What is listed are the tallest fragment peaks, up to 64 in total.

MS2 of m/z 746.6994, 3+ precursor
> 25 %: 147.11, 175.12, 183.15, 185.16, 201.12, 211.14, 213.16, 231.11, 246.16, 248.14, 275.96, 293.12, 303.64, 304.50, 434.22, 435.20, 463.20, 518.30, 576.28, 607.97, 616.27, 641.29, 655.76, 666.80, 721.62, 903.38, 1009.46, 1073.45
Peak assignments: y1 175.12; y2 246.16; y5 641.29; y7 903.38; y9 1073.45; y11²⁺ 616.27; y12²⁺ 666.80; y9-CH4SO 1009.46; b4-NH3 463.20; b5-NH3 576.28; a2 248.14
Best match: QFGFIVLTTSAGIM[Oxidation]DHEEAR (fairly confident)
Chemical formula: C98H152N26O32S
Precursor error: -1.0 ppm
Bonds covered: 7 of 19
Organism: Homo sapiens
Residues the ladder does not order: Q1-T8, S10-A11, G12-I13, M14-D15, H16-E18

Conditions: organism=Homo sapiens. Conditions of this sample: material: cells; extract: streptavidin pull-down of biotinylated proteins. Proteins were digested with trypsin. Note that the instrument was Q Exactive HF. These are deconvoluted peaks, so an ion of higher charge, the precursor included, can appear at its 1+ m/z.